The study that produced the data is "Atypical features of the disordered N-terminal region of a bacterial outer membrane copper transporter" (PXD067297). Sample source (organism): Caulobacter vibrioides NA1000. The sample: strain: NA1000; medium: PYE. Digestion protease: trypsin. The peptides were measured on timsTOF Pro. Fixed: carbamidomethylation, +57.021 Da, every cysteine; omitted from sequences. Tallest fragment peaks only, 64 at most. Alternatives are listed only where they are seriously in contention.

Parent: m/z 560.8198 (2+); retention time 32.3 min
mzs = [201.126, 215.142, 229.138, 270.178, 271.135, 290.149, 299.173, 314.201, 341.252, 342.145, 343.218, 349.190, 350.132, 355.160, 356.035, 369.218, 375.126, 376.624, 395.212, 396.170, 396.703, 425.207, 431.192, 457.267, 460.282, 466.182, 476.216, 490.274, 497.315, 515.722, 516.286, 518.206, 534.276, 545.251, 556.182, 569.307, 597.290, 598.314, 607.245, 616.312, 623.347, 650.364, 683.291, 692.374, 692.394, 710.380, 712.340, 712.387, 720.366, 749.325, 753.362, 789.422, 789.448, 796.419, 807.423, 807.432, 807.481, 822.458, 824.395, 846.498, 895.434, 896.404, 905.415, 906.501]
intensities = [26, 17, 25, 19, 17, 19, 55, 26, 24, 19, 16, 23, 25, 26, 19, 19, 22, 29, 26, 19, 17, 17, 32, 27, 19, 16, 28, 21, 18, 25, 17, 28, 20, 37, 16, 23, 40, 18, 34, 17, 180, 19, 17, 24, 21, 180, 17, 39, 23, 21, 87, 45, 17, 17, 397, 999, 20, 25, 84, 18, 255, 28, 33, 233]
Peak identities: 807.432 = y7, 906.501 = y8, 710.380 = y6, 623.347 = y5, 789.422 = y7-18, 395.212 = y7-18^2+, 692.374 = y6-18, 460.282 = y4
Top candidate: TLVPSYTLAR
Assignment confidence: confident, 99%
Elemental formula: C51H85N13O15
Precursor mass error: -3.4 ppm
Explained intensity: 46%
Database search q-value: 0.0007
Protein's organism: Caulobacter vibrioides
Neutral mass: 1119.625 Da
Residues the ladder does not order: T1-L2, T7-R10